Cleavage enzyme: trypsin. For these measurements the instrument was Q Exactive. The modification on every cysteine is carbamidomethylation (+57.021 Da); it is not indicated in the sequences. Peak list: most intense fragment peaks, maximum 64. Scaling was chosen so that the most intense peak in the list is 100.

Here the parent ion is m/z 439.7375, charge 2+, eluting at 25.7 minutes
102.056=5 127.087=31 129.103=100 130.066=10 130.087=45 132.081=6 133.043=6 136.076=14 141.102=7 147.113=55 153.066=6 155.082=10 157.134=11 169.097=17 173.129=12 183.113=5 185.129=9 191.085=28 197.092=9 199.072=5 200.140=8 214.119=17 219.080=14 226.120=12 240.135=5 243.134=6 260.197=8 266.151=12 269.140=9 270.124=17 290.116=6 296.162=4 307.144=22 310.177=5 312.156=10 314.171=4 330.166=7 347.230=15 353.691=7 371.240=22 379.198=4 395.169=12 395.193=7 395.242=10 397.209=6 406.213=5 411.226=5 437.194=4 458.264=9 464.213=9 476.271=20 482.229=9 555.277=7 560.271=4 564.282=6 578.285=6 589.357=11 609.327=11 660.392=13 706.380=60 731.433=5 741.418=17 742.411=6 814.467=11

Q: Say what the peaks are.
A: 147.113 y1 | 260.197 y2 | 347.230 y3 | 476.271 y4 | 589.357 y5 | 660.392 y6 | 731.433 y7 | 219.080 b2 | 290.116 b3 | 129.103 y1-H2O | 130.087 y1-NH3 | 458.264 y4-H2O | 155.082 b2-CH4SO | 226.120 b3-CH4SO | 555.277 b6-CH4SO | 191.085 a2 | 296.162 internal AIE-H2O | 312.156 internal IES-H2O | 314.171 internal AIE | 330.166 internal IES | 102.056 imm(E)

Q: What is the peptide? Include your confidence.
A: {"M(+15.99)AAIESIK": "99%"}

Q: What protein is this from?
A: Aminopeptidase (HMPREF9195_01601, A0AA87NSB9, Treponema medium), residues 301 to 308.

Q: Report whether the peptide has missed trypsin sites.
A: No, none.

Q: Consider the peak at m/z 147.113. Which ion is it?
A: m/z: 147.113 | Ion: y1 | Description: the last residue (K), charge 1+

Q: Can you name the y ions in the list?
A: y1, y2, y3, y4, y5, y6 and y7.